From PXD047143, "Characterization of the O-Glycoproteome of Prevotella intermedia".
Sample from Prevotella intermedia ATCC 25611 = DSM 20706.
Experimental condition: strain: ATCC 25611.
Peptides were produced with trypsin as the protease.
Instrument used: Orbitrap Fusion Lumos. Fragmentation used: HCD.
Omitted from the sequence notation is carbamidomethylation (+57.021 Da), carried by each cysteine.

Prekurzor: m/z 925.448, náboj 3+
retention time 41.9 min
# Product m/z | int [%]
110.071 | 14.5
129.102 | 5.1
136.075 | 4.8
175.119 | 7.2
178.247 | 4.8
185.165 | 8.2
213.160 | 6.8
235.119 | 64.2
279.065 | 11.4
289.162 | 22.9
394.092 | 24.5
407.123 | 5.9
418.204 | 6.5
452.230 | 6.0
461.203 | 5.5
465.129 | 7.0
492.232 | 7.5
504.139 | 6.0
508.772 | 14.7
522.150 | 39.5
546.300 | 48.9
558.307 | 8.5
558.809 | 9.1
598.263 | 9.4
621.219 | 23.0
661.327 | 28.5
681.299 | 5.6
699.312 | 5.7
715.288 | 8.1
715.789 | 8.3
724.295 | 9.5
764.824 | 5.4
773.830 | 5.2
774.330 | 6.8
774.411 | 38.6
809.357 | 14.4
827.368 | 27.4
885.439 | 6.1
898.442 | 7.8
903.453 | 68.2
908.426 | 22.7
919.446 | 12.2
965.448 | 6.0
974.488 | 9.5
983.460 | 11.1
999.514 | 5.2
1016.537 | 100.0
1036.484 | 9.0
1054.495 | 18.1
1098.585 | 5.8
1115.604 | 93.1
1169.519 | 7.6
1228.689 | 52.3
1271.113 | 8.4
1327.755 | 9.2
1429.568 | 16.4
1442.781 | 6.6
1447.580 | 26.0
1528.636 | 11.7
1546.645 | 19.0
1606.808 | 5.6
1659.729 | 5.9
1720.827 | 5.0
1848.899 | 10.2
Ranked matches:
1) HPSEFTQVGADM[Dioxidation]DVIVLEIDKENR (high, 90%)
Formula: C118H188N32O43S
Calculated mass: 2773.3229 Da
Explained intensity: 90%
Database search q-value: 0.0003
Neutral mass: 2773.322 Da
Peak labels: y(1) +R (175.119), y(2) +N (289.162), y(3) +E (418.204), y(4) +K (546.300), y(5) +D (661.327), y(6) +I (774.411), y(7) +E (903.453), y(7)(2+) (452.230), y(8) +L (1016.537), y(8)(2+) (508.772), y(9) +V (1115.604), y(9)(2+) (558.307), y(10) +I (1228.689), y(11) +V (1327.755), y(12) +D (1442.781), y(14) +DM[Dioxidation] (1720.827), y(16) +GA (1848.899), y(17)(2+) +V (974.488), b(2) +HP (235.119), b(5) +SEF (598.263), b(6) +T (699.312), b(7) +Q (827.368), b(9) +VG (983.460), b(9)(2+) (492.232), b(10) +A (1054.495), b(11) +D (1169.519), b(13) +M[Dioxidation]D (1447.580), b(13)(2+) (724.295), b(14) +V (1546.645), b(14)(2+) (773.830), b(15) +I (1659.729), y(7)-H2O (885.439), y(8)-NH3 (999.514), y(9)-NH3 (1098.585), b(6)-H2O (681.299), b(7)-H2O (809.357), b(8)-H2O (908.426), b(9)-H2O (965.448), b(10)-H2O (1036.484), b(13)-H2O (1429.568), b(13)-H2O(2+) (715.288), b(14)-H2O (1528.636), b(14)-H2O(2+) (764.824), parent-H2O(3+) (919.446), internal-VI-CO (185.165), internal-VI (213.160), internal-DM[Dioxidation] (279.065), internal-DM[Dioxidation]D (394.092), internal-GADM[Dioxidation] (407.123), internal-PSEF (461.203), internal-ADM[Dioxidation]D (465.129), Imm-H (110.071), y(9)(2+) isotope (558.809), b(13)-H2O(2+) isotope (715.789), b(14)(2+) isotope (774.330)